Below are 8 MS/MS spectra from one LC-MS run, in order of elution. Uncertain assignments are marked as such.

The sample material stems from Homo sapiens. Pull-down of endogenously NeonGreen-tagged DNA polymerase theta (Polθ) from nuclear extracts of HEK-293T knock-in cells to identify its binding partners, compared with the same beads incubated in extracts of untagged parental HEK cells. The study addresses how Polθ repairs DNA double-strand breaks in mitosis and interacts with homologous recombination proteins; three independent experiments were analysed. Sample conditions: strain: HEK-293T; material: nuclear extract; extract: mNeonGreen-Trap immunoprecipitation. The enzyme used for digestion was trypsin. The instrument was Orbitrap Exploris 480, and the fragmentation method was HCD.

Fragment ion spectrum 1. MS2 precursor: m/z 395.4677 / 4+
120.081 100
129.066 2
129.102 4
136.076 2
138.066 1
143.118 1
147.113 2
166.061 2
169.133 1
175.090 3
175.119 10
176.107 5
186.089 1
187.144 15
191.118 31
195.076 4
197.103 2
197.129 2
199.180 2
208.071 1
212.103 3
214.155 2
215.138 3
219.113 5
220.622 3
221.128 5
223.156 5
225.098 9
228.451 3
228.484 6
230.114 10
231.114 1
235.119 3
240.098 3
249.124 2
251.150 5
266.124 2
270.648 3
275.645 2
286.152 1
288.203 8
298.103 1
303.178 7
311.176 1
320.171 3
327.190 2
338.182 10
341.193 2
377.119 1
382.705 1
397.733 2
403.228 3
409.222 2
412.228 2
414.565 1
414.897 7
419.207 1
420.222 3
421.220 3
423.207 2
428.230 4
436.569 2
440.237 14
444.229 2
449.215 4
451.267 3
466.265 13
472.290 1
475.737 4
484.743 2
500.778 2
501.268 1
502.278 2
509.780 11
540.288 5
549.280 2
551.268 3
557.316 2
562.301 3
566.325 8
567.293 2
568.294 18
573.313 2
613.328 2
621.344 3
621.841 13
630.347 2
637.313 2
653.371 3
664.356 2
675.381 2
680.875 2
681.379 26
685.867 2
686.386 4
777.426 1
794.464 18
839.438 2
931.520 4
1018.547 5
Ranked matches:
* AFTQLSHLIQHQR [high]
Intensity explained: 69%
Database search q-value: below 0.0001
Taxon: Homo sapiens
Ions assigned: 175.119 [y1], 303.178 [y2], 440.237 [y3], 220.622 [y3++], 568.294 [y4], 681.379 [y5], 341.193 [y5++], 794.464 [y6], 397.733 [y6++], 931.520 [y7], 466.265 [y7++], 311.176 [y7+++], 1018.547 [y8], 509.780 [y8++], 566.325 [y9++], 630.347 [y10++], 680.875 [y11++], 219.113 [b2], 286.152 [y2-NH3], 423.207 [y3-NH3], 551.268 [y4-NH3], 664.356 [y5-NH3], 500.778 [y8-H2O++], 501.268 [y8-NH3++], 557.316 [y9-H2O++], 621.344 [y10-H2O++], 621.841 [y10-NH3++], 191.118 [a2], 197.103 [internal SH-CO], 212.103 [internal TQ-H2O], 221.128 [internal FT-CO], 223.156 [internal HL-CO], 225.098 [internal SH], 230.114 [internal TQ], 231.114 [internal FT-H2O], 249.124 [internal FT], 251.150 [internal HL], 266.124 [internal QH], 320.171 [internal LSH-H2O], 338.182 [internal LSH], 451.267 [internal LSHL], 120.081 [Imm-F]
Probably mixed in: TLEGELHDLR [z=3] - 215.138 [b2], 288.203 [y2], 403.228 [y3], 540.288 [y4], 653.371 [y5], 839.438 [y7]

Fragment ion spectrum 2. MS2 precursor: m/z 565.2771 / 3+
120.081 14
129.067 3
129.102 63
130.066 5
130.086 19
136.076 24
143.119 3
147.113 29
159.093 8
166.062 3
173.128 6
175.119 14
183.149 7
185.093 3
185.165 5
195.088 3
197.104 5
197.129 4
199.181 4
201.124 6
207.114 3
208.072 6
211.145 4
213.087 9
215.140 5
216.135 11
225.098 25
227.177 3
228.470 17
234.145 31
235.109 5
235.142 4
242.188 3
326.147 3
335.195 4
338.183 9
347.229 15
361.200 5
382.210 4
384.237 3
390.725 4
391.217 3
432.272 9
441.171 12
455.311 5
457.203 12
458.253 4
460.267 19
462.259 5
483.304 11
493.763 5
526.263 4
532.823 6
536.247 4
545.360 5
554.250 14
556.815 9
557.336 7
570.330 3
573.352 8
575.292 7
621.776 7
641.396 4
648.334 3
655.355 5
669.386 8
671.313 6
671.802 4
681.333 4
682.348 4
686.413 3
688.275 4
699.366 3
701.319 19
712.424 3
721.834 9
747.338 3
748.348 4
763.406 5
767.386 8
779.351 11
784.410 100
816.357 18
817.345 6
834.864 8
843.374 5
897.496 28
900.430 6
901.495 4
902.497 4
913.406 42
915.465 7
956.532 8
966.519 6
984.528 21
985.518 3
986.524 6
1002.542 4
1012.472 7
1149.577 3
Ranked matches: unassigned

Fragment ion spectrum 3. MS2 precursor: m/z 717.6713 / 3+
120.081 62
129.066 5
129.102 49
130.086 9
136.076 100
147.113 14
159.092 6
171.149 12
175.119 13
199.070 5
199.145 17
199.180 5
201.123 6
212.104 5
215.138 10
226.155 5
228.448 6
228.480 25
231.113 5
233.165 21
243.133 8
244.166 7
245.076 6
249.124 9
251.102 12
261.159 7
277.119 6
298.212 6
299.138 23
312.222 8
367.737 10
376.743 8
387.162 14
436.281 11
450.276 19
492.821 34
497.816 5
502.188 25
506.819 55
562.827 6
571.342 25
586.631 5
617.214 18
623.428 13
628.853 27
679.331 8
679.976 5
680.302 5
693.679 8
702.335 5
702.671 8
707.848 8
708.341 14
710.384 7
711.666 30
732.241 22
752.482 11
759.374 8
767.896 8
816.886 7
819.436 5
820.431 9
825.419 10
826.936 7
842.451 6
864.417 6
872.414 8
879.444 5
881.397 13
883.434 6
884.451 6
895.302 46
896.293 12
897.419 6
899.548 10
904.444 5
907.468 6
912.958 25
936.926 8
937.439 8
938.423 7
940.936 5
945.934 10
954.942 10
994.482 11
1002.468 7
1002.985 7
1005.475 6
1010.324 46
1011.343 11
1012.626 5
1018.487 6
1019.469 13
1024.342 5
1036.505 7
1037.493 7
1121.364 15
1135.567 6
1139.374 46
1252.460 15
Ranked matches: unidentified

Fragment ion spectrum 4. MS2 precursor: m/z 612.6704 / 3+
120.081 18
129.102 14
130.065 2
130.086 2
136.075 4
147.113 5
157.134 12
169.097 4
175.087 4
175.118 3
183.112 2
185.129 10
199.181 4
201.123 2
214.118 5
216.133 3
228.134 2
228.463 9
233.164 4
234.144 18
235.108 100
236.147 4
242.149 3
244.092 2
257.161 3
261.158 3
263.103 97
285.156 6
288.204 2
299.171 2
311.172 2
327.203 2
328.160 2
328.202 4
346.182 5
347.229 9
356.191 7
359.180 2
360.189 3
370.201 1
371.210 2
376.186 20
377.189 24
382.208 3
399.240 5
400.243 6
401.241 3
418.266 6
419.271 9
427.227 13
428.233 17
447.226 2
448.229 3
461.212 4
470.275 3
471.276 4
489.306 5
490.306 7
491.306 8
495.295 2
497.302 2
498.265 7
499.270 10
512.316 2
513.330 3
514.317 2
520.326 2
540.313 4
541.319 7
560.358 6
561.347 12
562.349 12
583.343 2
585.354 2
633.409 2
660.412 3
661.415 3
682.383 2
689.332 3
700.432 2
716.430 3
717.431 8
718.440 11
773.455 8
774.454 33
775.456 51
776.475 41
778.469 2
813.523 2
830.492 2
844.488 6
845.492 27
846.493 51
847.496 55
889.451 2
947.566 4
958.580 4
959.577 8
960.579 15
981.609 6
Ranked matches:
* VGLIHISQVISEVDGNR [fairly high]
Intensity explained: 4%
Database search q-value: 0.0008
Taxon: Homo sapiens
Ions assigned: 175.118 [y1], 346.182 [y3], 461.212 [y4], 689.332 [y6], 889.451 [y8], 520.326 [b5], 633.409 [b6], 947.566 [b9], 830.492 [b8-H2O], 129.102 [a2]

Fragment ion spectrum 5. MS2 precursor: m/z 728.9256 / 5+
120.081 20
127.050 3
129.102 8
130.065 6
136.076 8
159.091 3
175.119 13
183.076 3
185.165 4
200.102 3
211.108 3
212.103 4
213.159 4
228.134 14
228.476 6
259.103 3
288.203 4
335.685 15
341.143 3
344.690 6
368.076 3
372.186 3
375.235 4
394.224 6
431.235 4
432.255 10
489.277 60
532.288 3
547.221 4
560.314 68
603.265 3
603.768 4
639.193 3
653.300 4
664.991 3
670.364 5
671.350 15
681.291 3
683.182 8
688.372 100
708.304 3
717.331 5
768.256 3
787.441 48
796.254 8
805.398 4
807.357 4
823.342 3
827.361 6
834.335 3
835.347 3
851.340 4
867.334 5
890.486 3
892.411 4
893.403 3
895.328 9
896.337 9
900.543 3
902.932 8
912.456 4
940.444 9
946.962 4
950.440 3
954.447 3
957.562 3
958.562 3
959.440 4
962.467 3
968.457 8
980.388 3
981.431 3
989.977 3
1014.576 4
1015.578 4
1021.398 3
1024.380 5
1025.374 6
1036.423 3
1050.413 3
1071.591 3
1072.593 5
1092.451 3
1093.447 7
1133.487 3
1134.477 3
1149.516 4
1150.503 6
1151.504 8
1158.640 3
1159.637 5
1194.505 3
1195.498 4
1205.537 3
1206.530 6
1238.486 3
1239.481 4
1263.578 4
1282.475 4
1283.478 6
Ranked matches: unknown

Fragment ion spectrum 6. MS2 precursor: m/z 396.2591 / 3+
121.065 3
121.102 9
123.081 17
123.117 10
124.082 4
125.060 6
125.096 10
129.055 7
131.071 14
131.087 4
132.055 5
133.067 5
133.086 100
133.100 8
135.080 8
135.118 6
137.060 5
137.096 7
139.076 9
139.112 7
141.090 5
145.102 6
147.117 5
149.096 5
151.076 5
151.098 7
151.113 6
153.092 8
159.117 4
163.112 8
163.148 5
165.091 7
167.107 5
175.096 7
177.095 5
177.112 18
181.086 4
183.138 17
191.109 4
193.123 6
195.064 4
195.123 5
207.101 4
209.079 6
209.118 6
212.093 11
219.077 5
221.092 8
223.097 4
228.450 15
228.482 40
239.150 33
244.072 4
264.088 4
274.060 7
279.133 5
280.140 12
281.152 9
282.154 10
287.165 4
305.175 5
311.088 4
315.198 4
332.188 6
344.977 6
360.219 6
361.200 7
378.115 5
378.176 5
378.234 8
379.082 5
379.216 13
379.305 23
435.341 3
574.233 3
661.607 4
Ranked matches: unassigned

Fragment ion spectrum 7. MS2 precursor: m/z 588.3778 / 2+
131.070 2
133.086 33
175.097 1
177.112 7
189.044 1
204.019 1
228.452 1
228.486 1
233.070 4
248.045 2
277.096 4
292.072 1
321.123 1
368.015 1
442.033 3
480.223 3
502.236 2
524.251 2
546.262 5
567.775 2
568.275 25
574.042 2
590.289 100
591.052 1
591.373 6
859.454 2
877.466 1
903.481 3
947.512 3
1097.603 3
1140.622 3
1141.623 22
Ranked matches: unknown

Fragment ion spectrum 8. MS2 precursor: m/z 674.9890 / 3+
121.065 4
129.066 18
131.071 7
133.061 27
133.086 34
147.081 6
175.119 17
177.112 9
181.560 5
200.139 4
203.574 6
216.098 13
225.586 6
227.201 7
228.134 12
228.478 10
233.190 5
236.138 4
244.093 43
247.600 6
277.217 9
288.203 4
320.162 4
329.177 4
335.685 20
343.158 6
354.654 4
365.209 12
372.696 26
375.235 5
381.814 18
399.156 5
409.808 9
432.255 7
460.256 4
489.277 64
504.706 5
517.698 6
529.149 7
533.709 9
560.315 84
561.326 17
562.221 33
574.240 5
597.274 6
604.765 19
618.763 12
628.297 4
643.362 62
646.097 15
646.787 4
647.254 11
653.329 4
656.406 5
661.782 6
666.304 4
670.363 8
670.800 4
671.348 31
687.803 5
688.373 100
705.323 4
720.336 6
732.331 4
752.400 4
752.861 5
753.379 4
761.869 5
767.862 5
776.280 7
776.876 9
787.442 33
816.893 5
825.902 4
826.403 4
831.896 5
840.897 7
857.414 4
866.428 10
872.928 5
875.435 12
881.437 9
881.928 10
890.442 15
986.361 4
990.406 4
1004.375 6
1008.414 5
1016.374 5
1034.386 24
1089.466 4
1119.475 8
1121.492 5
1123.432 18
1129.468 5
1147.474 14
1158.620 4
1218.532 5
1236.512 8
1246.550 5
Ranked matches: no confident match